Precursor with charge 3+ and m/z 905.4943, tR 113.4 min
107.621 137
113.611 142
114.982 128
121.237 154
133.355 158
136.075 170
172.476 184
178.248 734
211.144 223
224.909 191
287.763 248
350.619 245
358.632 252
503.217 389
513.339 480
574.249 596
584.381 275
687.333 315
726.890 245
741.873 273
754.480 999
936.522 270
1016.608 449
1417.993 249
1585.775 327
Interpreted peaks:
754.480 y8
574.249 b5
513.339 y5
1016.608 y10
503.217 b4
1585.775 b14
687.333 b6
584.381 y6
211.144 internal PL
136.075 imm(Y)
Peptide call: (pyro)-QYDLAIELENKLDGIYVGIAPLVGK [strong]
Precursor error: +1.2 ppm
Intensity explained: 54%
Backbone bonds with an ion: 8 of 24
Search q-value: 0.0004

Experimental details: Sample conditions: organism: Saccharomyces cerevisiae. Digest: trypsin. Fragmentation method: HCD.